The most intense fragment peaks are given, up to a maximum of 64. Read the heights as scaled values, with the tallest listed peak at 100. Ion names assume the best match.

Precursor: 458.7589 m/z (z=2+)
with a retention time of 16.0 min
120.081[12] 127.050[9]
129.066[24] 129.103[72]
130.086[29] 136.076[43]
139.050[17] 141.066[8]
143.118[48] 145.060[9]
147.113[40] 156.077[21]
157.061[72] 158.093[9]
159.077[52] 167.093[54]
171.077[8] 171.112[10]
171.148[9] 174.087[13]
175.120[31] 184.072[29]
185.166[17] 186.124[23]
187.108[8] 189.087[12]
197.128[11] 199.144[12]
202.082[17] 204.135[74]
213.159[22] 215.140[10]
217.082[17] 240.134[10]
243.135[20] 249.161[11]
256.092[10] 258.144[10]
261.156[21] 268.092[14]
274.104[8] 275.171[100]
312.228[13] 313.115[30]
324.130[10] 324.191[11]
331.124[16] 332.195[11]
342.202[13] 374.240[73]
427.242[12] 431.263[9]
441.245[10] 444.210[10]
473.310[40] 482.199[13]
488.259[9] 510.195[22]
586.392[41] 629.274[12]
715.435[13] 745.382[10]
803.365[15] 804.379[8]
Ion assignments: y3 at 275.171, y2 at 204.135, y4 at 374.240, y1-H2O at 129.103, y6 at 586.392, y1 at 147.113, y5 at 473.310, b3-H2O at 313.115, y1-NH3 at 130.086, b2-H2O at 184.072, y2-H2O at 186.124, b2 at 202.082, b3 at 331.124, int(LVV) at 312.228, a2 at 174.087, y7 at 715.435, int(ELV) at 342.202, int(ELV-H2O) at 324.191, b4 at 444.210, y3-NH3 at 258.144, y2-NH3 at 187.108
Sequence: [+57.0215]-GSELVVAGK, probability 35%; else [+57.0215]-GSEIVVAGK, probability 35%; else something unlisted, probability 30%
The I/L forms fit the peaks equally well.

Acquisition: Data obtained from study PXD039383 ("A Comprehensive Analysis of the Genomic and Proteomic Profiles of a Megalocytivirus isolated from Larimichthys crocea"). Sample source (organism): Megalocytivirus sp. Peptides were produced with trypsin as the protease. Recorded with HCD fragmentation (instrument: Q Exactive HF).